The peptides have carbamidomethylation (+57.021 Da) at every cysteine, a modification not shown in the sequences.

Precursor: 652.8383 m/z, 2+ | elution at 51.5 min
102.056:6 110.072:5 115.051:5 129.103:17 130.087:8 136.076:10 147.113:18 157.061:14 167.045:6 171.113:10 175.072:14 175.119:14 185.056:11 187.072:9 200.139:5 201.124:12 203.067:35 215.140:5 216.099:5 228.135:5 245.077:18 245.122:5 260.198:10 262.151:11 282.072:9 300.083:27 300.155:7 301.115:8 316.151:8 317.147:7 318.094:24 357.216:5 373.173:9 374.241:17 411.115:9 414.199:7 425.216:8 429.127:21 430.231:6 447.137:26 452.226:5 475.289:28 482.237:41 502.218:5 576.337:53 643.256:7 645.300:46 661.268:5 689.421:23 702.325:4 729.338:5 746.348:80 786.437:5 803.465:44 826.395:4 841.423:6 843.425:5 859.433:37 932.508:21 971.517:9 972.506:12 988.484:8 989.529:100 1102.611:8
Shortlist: {"SDIGENLTTNIK": "very high"}
Elemental formula: C54H93N15O22; Monoisotopic mass: 1303.6620 Da; Precursor error: +0.1 ppm; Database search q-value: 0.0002; Measured neutral mass: 1303.662 Da; Order not fixed by the main ion series: S1-D2
What each peak is: y1 = 147.113, y2 = 260.198, y3 = 374.241, y4 = 475.289, y5 = 576.337, y6 = 689.421, y7 = 803.465, y8 = 932.508, y9 = 989.529, y10 = 1102.611, b2 = 203.067, b3 = 316.151, b4 = 373.173, b5 = 502.218, b7 = 729.338, y1-H2O = 129.103, y1-NH3 = 130.087, y3-NH3 = 357.216, y7-NH3 = 786.437, y9-H2O = 971.517, y9-NH3 = 972.506, b2-H2O = 185.056, a2 = 175.072, int IG = 171.113, int GE = 187.072, int NL-CO = 200.139, int LT = 215.140, int TN = 216.099, int NL = 228.135, int IGE = 300.155, int GEN = 301.115, int TTN = 317.147, int IGEN = 414.199, int NLTT = 430.231, imm(E) = 102.056

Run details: The sample was sourced from Segatella baroniae B14. Sample details: strain: B14; material: cells; medium: M2-B. Proteolysis: trypsin. These are HCD spectra acquired on Q Exactive HF.